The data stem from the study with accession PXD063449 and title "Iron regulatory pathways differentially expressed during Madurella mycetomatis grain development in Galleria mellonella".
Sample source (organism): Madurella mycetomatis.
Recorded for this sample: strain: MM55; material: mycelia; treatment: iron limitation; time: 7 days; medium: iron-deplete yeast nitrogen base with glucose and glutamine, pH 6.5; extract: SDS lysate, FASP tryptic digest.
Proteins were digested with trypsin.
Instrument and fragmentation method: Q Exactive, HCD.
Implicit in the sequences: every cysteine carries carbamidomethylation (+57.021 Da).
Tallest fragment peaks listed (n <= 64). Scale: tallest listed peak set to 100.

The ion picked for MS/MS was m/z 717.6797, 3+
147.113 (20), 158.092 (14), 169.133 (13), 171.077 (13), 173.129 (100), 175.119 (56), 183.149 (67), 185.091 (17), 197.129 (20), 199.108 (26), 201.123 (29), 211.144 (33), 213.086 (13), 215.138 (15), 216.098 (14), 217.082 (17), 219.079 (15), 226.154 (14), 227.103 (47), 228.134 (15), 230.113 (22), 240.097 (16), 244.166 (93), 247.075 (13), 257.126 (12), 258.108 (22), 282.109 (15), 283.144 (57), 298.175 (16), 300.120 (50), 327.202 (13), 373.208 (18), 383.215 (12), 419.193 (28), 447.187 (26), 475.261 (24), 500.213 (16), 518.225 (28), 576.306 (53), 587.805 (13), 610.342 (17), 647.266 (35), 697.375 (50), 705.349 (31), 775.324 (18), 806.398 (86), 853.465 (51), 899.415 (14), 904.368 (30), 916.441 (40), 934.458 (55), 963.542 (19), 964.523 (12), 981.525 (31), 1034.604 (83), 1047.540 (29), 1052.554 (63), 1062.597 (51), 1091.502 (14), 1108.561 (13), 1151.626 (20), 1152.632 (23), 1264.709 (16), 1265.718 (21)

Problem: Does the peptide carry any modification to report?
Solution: No.

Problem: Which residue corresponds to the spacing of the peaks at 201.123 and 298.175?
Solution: gap=97.052; residue=proline (P); residue mass=97.053

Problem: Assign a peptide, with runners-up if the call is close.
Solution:
  TVPSDFAEQEIQTETQTAR (very high)

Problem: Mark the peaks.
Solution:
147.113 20 ?
158.092 14 y1-NH3+
169.133 13 ?
171.077 13 ?
173.129 100 a2+
175.119 56 y1+
183.149 67 ?
185.091 17 ?
197.129 20 ?
199.108 26 ?
201.123 29 b2+
211.144 33 ?
213.086 13 ?
215.138 15 ?
216.098 14 ?
217.082 17 ?
219.079 15 ?
226.154 14 ?
227.103 47 ?
228.134 15 ?
230.113 22 ?
240.097 16 ?
244.166 93 ?
247.075 13 ?
257.126 12 ?
258.108 22 ?
282.109 15 int PSD-H2O
283.144 57 ?
298.175 16 b3+
300.120 50 int PSD
327.202 13 ?
373.208 18 ?
383.215 12 ?
419.193 28 ?
447.187 26 int PSDF
475.261 24 y4+
500.213 16 ?
518.225 28 int PSDFA
576.306 53 y5+
587.805 13 ?
610.342 17 ?
647.266 35 int PSDFAE
697.375 50 ?
705.349 31 y6+
775.324 18 ?
806.398 86 y7+
853.465 51 ?
899.415 14 ?
904.368 30 ?
916.441 40 y8-H2O+
934.458 55 y8+
963.542 19 ?
964.523 12 ?
981.525 31 ?
1034.604 83 ?
1047.540 29 y9+
1052.554 63 ?
1062.597 51 ?
1091.502 14 ?
1108.561 13 ?
1151.626 20 ?
1152.632 23 ?
1264.709 16 ?
1265.718 21 ?
Likely also present: YFSEGDSVLVAQGVSGAVAHR (3+, m/z 717.03): 383.22 is y3+, 610.34 is y6+, 697.38 is y7+, 853.47 is y9+, 981.53 is y10+, 1052.55 is y11+, 1151.63 is y12+, 1264.71 is y13+